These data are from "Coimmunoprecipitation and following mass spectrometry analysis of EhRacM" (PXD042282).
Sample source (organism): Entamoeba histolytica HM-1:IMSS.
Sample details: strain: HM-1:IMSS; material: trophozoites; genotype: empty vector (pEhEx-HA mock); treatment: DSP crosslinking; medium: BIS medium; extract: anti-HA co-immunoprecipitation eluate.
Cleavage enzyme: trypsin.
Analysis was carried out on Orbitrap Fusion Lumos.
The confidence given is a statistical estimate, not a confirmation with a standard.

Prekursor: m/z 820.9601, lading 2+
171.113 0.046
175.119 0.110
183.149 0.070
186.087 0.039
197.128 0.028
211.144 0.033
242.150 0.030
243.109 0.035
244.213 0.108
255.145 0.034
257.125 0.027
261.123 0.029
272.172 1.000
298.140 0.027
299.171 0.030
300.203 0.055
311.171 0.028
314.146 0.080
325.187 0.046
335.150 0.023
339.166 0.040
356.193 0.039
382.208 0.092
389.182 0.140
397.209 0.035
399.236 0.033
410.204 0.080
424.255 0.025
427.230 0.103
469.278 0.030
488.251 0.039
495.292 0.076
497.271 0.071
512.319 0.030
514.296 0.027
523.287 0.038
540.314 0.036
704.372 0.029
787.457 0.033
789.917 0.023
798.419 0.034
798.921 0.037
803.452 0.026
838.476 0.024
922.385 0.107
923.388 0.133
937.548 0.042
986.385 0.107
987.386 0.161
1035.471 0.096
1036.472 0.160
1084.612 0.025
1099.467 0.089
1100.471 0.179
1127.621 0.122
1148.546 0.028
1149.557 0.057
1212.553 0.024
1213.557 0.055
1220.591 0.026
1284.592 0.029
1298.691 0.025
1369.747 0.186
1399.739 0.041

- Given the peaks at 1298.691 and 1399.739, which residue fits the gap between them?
  The peaks are 101.048 apart, matching threonine (T) with residue mass 101.048.

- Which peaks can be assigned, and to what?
  175.12 y1+ +R; 272.17 y2+ +P; 704.37 y6+; 803.45 y7+ +V; 1127.62 y10+ +PNL; 1298.69 y12+ +GN; 1399.74 y13+ +T; 514.30 b5+; 838.48 b8+ +PNL; 937.55 b9+ +V; 469.28 b9++; 1084.61 b10+ +F; 1369.75 b13+ +VAD; 255.15 y2-NH3+; 497.27 b5-NH3+; 325.19 int(PNL); 424.26 int(PNLV)

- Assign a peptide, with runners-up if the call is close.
  #1 KLTGNPNLVFVADPR [secure]
Another precursor seems to contribute: LGANAILGC[Carbamidomethyl]SM[Oxidation]SIC[Carbamidomethyl]R, 2+, precursor 819.89. Ions: 171.11 b2+; 242.15 b3+; 335.15 y2+; 356.19 b4+; 427.23 b5+; 540.31 b6+; 986.39 y8+; 1099.47 y9+; 1212.55 y10+